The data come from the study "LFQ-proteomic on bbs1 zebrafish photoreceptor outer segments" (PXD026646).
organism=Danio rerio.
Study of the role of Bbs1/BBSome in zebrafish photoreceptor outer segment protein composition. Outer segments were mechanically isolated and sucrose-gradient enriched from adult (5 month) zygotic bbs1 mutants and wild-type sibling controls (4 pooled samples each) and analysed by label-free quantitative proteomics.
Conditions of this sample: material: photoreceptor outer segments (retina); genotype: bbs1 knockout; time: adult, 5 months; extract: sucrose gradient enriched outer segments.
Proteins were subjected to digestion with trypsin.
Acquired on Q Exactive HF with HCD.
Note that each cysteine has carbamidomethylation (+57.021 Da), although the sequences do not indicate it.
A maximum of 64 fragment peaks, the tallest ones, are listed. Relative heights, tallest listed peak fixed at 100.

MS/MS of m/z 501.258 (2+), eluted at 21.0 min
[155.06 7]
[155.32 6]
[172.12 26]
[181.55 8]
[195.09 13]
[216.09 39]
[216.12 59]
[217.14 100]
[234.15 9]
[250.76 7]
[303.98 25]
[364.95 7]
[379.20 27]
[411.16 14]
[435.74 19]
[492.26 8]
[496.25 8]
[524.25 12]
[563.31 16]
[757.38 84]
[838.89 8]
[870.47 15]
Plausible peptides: {"MIGHSEISK": "99%"}
Modified residues: none; Molecular formula: C42H72N12O14S; Calculated monoisotopic mass: 1000.5012 Da; Cleavages seen: 4 of 8; Protein: Vesicle-fusing ATPase (nsfa, A0A8M9PEX3); Protein positions: 573-581; Order not shown by the fragments: G3-H4, S5-I7, S8-K9
Assigned peaks:
m/z 234.15: y2
m/z 563.31: y5
m/z 757.38: y7
m/z 379.20: y7^2+
m/z 870.47: y8
m/z 435.74: y8^2+
m/z 217.14: a2
m/z 492.26: prec-H2O^2+
m/z 195.09: internal-GH
m/z 411.16: internal-GHSE